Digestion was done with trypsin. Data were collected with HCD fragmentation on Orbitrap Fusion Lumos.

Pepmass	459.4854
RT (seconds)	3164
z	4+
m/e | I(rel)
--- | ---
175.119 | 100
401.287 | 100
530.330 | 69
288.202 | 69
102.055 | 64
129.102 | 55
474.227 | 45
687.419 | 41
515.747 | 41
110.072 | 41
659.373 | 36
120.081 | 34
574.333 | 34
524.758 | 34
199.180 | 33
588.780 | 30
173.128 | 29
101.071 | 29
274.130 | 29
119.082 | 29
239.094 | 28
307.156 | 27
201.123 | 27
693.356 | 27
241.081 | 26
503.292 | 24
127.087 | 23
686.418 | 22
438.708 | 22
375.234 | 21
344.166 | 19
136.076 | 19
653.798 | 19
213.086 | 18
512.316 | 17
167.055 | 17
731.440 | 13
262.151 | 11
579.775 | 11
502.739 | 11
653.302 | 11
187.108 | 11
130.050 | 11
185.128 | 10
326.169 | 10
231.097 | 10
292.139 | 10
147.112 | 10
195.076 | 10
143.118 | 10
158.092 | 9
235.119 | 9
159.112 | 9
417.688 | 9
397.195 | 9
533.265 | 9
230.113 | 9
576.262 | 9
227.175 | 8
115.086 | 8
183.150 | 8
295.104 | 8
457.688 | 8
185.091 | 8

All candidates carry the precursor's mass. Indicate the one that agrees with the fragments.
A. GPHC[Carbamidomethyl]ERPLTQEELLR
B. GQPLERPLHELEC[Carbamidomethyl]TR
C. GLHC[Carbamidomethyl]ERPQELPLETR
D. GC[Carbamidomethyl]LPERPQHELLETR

Answer: A
b and y ions matched: 11 for A, 1 for B, 1 for C and 1 for D.

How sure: firm
Annotated peaks: imm. Q (101.071); imm. E (102.055); imm. H (110.072); a2 (127.087); y1-NH3 (158.092); y1 (175.119); internal-LL-CO (199.180); internal-LL (227.175); internal-TQ (230.113); internal-PH (235.119); b3-H2O (274.130); y2 (288.202); b3 (292.139); y3 (401.287); b7^2+ (417.688); b8^2+ (474.227); y4-H2O (512.316); b9-H2O^2+ (515.747); b9^2+ (524.758); y4 (530.330); b10-H2O^2+ (579.775); b10^2+ (588.780); b11^2+ (653.302); y5 (659.373)